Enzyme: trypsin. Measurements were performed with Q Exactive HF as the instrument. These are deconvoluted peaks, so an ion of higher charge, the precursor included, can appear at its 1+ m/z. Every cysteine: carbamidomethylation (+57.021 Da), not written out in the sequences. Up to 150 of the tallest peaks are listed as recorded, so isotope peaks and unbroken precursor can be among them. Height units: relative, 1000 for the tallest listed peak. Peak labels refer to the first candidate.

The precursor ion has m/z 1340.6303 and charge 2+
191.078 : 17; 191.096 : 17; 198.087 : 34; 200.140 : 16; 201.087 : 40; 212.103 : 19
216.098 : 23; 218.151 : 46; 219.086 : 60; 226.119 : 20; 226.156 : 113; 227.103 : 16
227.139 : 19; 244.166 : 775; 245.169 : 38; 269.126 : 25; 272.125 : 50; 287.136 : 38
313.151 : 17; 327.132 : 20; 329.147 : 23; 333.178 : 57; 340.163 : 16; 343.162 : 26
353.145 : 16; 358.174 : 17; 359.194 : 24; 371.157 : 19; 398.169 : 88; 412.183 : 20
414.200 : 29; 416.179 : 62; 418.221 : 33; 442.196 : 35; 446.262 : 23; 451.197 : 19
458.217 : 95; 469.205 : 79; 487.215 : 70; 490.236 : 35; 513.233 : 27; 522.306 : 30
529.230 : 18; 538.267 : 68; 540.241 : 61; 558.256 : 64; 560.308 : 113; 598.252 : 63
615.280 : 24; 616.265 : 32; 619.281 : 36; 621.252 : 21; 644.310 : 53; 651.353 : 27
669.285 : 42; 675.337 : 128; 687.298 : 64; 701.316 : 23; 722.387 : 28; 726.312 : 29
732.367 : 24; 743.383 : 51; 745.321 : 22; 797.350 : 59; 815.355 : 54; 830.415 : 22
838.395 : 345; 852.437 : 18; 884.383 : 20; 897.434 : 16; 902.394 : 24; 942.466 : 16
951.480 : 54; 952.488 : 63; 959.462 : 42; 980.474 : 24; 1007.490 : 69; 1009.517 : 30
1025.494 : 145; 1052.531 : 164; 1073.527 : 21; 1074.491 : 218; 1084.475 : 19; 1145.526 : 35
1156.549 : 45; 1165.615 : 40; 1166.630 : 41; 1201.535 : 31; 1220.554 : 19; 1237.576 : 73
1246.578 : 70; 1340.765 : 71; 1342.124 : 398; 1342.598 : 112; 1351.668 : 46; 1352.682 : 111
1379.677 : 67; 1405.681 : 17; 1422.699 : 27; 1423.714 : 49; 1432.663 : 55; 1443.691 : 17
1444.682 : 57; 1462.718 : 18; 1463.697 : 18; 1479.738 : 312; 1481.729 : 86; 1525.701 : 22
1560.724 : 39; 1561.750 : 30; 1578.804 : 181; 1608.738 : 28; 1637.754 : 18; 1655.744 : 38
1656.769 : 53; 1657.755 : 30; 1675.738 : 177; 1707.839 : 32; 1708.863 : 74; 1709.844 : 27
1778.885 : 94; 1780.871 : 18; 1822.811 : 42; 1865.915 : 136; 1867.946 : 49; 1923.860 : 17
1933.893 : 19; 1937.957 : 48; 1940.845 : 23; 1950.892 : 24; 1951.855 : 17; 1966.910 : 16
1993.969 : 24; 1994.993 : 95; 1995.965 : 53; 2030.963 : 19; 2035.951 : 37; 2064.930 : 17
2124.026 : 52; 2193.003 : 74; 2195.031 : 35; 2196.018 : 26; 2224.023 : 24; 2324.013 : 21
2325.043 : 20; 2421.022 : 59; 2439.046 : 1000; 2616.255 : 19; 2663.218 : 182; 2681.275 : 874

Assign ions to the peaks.
  218.151 y2 +AK
  333.178 y3 +D
  446.262 y4 +L
  560.308 y5 +N
  675.337 y6 +D
  838.395 y7 +Y
  951.480 y8 +I
  1052.531 y9 +T
  1165.615 y10 +L
  1351.668 y12 +GE
  1479.738 y14 +GA
  1578.804 y15 +V
  1707.839 y16 +E
  1778.885 y17 +A
  1865.915 y18 +S
  1993.969 y20 +GA
  216.098 b3 +GSA
  287.136 b4 +A
  416.179 b5 +E
  487.215 b6 +A
  558.256 b7 +A
  687.298 b8 +E
  815.355 b10 +GA
  902.394 b11 +S
  1201.535 b14 +AEV
  200.140 y2-18
  1405.681 y13-17
  1462.718 y14-17
  198.087 b3-18
  269.126 b4-18
  398.169 b5-18
  469.205 b6-18
  540.241 b7-18
  669.285 b8-18
  726.312 b9-18
  797.350 b10-18
  884.383 b11-18
  272.125 internal AAE
  329.147 internal AAEG
  343.162 internal DNL
  414.200 internal NLDA
  952.488 y8 isotope

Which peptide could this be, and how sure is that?
GSAAEAAEGASAEVGAGELTIYDNLDAK (99%)

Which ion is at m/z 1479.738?
Ion: y14. m/z: 1479.738. Corresponds to the last 14 residues (GAGELTIYDNLDAK), charge 1+.

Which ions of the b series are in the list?
b3, b4, b5, b6, b7, b8, b10, b11 and b14.

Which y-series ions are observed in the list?
y2, y3, y4, y5, y6, y7, y8, y9, y10, y12, y14, y15, y16, y17, y18 and y20.